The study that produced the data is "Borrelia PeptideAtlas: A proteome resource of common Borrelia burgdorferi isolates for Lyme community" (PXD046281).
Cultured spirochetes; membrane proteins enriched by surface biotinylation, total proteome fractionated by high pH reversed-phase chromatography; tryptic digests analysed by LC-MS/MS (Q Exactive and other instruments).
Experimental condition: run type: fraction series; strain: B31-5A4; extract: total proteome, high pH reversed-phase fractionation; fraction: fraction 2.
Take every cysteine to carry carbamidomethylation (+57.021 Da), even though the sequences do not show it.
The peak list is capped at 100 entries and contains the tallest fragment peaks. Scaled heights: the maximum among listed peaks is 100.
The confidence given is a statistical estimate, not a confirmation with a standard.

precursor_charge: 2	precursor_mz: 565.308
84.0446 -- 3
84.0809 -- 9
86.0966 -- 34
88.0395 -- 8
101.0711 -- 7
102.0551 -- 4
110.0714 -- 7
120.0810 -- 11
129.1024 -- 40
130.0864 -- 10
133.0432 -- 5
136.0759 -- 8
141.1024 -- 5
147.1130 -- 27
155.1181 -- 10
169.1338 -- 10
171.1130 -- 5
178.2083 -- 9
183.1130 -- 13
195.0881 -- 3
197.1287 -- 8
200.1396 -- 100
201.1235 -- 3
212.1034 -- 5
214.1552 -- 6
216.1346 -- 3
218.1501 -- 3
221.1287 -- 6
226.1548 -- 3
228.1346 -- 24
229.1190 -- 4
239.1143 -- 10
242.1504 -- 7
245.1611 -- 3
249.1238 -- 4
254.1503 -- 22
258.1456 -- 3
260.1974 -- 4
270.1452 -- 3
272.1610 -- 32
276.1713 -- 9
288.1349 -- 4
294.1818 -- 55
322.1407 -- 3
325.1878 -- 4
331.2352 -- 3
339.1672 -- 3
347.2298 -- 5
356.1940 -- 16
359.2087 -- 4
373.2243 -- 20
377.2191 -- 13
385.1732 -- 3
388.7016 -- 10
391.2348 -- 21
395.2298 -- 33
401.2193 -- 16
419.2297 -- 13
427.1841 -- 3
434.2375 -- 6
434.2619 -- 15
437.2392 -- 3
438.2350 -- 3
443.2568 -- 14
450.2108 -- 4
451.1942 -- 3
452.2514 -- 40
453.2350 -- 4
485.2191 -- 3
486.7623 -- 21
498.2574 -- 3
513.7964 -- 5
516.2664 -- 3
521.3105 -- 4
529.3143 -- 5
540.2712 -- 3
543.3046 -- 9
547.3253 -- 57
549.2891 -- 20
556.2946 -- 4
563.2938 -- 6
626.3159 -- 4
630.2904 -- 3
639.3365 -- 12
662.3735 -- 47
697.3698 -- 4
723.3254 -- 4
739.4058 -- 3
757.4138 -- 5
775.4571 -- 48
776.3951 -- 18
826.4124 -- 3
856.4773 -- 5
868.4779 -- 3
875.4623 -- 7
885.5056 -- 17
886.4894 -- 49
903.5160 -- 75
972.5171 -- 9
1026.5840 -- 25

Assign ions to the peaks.
| m/z | ion |
|---|---|
| 147.11 | y1 +K |
| 347.23 | y3 +IS |
| 434.26 | y4 +S |
| 549.29 | y5 +D |
| 662.37 | y6 +L |
| 775.46 | y7 +L |
| 129.10 | y1-H2O |
| 130.09 | y1-NH3 |
| 216.13 | y2-H2O |
| 84.04 | a1 |
| 84.08 | immonium K-NH3 |
| 86.10 | immonium L/I |
| 88.04 | immonium D |
| 102.06 | immonium E |

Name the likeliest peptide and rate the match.
(pyro)-EKDLLDSISK
Posterior probability: 99%

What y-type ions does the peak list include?
y1, y3, y4, y5, y6 and y7.

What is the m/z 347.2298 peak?
The ion at m/z 347.2298 is y3, corresponding to the last 3 residues (ISK), charge 1+.